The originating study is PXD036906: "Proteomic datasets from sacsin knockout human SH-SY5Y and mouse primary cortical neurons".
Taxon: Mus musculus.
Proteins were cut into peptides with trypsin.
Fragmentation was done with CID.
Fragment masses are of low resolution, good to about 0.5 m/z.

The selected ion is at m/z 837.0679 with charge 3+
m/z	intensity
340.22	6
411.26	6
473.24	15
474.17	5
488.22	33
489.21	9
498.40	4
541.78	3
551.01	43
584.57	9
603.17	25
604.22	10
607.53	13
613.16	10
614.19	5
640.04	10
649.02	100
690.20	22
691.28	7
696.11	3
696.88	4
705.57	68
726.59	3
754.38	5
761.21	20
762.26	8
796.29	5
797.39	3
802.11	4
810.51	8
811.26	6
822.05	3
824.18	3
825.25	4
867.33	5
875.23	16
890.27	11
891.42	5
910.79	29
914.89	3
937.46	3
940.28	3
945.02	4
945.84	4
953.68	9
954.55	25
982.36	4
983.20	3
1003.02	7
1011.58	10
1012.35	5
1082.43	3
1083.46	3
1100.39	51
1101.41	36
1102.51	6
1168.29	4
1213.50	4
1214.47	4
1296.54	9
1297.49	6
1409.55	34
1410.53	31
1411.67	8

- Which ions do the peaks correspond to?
  m/z 488.22: y4
m/z 603.17: y5
m/z 690.20: y6
m/z 761.21: y7
m/z 890.27: y8
m/z 1100.39: y10
m/z 551.01: y10^2
m/z 1213.50: y11
m/z 607.53: y11^2
m/z 473.24: b2
m/z 796.29: b5
m/z 867.33: b6
m/z 982.36: b7
m/z 1296.54: b10
m/z 649.02: b10^2
m/z 1409.55: b11
m/z 705.57: b11^2
m/z 810.51: b13^2
m/z 875.23: b14^2
m/z 910.79: b15^2
m/z 953.68: b16^2
m/z 1011.58: b17^2
m/z 1082.43: y10-H2O
m/z 945.02: b16-H2O^2
m/z 474.17: b2+i
m/z 489.21: y4+i
m/z 604.22: y5+i
m/z 691.28: y6+i
m/z 762.26: y7+i
m/z 797.39: b5+i
m/z 891.42: y8+i
m/z 983.20: b7+i
m/z 1101.41: y10+i
m/z 1214.47: y11+i
m/z 1297.49: b10+i
m/z 1410.53: b11+i

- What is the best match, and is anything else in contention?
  {"(+229.16)-DQPPEADGQELPLEASDPESR": "99%"}